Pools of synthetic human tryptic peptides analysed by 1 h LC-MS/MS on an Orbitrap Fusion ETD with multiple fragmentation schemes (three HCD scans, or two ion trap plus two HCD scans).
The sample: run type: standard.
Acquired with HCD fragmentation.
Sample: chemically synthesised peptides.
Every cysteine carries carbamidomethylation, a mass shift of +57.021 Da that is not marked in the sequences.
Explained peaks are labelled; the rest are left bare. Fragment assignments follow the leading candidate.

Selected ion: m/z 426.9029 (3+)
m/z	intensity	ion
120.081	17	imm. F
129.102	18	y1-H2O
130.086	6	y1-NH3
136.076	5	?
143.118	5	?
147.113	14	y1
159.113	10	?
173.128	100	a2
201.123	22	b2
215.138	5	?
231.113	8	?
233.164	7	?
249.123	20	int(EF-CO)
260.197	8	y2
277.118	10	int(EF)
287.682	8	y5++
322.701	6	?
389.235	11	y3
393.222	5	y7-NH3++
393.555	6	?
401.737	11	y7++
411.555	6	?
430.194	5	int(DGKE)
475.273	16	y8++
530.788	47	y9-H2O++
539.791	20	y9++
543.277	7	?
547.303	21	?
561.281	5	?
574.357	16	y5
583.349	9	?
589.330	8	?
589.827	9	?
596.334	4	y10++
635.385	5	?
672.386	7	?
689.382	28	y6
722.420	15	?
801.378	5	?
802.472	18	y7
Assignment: SLEFLDGKEIK
Match confidence: 0.99
Modifications: none; Elemental formula: C58H95N13O19; Error: +0.1 ppm; Intensity explained: 73%; Cleavages seen: 9 of 10; Order not fixed by the main ion series: G7-K8